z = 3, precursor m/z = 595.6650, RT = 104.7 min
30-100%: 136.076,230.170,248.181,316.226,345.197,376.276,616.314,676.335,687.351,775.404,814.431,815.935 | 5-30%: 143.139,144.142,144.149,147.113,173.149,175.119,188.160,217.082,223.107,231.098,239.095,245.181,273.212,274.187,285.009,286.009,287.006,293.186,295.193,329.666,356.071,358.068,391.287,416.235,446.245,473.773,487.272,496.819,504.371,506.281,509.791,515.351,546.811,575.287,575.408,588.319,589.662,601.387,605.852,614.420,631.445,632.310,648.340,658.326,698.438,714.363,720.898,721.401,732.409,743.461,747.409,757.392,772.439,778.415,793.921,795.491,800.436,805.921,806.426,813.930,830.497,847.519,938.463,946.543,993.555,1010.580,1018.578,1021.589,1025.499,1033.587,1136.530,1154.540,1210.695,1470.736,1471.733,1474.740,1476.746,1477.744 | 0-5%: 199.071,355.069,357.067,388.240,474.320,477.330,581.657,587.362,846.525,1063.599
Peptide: (tmt)-DTETVYSEVRK(tmt)
Probability correct: 99%
Modifications: a TMT 6/10/11-plex tag on the N-terminus and a TMT 6/10/11-plex tag on K11
Monoisotopic mass: 1783.9722 Da
Mass error: +0.6 ppm
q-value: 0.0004
Order not shown by the fragments: V9-R10
Labelled peaks: y1 = 376.276; y3 = 631.445; y3^2+ = 316.226; y5 = 847.519; y6 = 1010.580; y8 = 1210.695; y8^2+ = 605.852; y10^2+ = 720.898; b1 = 345.197; b2 = 446.245; b3 = 575.287; b4 = 676.335; b5 = 775.404; b6 = 938.463; b7 = 1025.499; b8 = 1154.540; y2-NH3 = 515.351; y3-NH3 = 614.420; y4-NH3 = 743.461; y5-NH3 = 830.497; y6-NH3 = 993.555; y7-NH3^2+ = 546.811; b4-H2O = 658.326; b5-H2O = 757.392; b8-H2O = 1136.530; a4 = 648.340; a5 = 747.409; precursor-H2O^3+ = 589.662; imm Y = 136.076; cleaved tag = 230.170; y10^2+ M+1 = 721.401

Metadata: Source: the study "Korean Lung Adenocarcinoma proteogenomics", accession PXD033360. Sample origin: Homo sapiens. The sample: material: lung tissue; clinical group: never-smoker lung adenocarcinoma without EGFR or ALK alteration; extract: tryptic peptides, high-pH reversed-phase fraction, global proteome; fraction: 2. Digestion: trypsin. Instrument = Q Exactive; fragmentation = HCD.